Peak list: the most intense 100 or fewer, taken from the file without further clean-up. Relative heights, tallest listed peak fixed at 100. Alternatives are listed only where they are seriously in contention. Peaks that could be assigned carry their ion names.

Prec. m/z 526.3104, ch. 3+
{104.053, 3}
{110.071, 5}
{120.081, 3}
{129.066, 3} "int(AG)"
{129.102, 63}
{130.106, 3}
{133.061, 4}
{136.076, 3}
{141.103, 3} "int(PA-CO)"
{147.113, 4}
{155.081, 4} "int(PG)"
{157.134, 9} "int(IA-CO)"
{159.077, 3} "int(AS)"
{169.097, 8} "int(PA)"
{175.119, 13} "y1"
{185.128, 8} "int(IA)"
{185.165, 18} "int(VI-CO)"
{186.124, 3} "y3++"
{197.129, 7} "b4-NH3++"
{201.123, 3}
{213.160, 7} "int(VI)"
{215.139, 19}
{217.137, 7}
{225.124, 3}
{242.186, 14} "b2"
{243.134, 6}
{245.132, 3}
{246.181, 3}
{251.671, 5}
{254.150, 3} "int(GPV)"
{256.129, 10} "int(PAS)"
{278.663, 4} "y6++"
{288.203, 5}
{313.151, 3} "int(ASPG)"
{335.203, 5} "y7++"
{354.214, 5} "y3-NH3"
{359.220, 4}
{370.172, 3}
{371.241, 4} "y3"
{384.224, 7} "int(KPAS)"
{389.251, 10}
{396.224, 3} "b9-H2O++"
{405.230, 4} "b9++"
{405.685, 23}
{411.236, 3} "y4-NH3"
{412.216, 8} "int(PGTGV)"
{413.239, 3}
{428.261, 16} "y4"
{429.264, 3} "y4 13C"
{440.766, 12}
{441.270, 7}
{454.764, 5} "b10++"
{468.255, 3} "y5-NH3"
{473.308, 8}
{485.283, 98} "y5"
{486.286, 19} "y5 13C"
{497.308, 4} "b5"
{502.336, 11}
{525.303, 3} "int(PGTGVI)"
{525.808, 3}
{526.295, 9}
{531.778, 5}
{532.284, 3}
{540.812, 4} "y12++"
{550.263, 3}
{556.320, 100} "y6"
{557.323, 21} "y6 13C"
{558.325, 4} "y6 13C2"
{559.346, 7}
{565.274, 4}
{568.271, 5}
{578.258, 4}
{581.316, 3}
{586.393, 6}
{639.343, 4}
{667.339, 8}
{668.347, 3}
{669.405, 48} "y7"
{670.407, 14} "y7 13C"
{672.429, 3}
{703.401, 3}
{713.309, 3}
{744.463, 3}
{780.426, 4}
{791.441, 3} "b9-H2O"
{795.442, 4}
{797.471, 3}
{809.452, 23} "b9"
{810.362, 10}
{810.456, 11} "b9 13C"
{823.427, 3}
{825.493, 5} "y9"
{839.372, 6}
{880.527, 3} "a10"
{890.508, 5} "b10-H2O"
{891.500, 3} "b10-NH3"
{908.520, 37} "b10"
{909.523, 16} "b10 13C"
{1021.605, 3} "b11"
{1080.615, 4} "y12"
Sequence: LKPASPGTGVIAGGPVR
Probability: 0.98
Modifications: none
Elemental formula: C70H121N21O20
Calculated monoisotopic mass: 1575.9097 Da
Precursor mass error: -0.2 ppm
Share of listed intensity explained: 65%
Bond coverage: 10 of 16
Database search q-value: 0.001
Measured neutral mass: 1575.909 Da
Cleavage: one end was not made by the enzyme

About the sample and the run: Digest: trypsin. Fragmentation: HCD; instrument: Orbitrap Exploris 480.